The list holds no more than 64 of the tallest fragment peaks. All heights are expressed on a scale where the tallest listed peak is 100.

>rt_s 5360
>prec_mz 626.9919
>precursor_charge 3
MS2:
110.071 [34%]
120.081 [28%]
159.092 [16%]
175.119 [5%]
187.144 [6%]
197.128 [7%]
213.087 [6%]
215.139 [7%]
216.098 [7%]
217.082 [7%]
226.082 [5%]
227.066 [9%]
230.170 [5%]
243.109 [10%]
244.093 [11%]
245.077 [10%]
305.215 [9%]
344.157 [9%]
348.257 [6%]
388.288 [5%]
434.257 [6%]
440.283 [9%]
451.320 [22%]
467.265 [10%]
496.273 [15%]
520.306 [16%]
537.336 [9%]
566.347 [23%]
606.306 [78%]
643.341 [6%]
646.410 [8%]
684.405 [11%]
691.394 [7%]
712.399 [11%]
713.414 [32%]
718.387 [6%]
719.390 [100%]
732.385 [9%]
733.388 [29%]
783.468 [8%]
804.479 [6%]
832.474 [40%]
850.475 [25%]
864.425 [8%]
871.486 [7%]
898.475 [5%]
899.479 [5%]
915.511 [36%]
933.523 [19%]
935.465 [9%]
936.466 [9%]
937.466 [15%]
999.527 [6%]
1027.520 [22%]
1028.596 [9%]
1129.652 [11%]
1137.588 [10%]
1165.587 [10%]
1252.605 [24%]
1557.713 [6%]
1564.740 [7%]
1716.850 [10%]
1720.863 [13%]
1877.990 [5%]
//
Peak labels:
mz,ion
719.390,b4
606.306,b3
832.474,b5
915.511,b6-H2O
933.523,b6
1129.652,b8-H2O
244.093,y2-H2O
245.077,y2-NH3
344.157,internal TNQ
305.215,cleaved tag
1028.596,b7-H2O
691.394,a4
434.257,b1
804.479,a5
Proposed sequence: (+304.21)-EGDIITLTNQIDEN (70%) or (+304.21)-EGDLITLTNQIDEN (20%)
Neutral mass: 1877.954 Da

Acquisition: Sample species: Rattus norvegicus. The sample: material: hippocampus; time: aged (70 weeks old at start); tmt mix: ethanol gavage and water gavage rats; fraction: 12. Digestion of the proteins employed trypsin. Recorded on Q Exactive HF.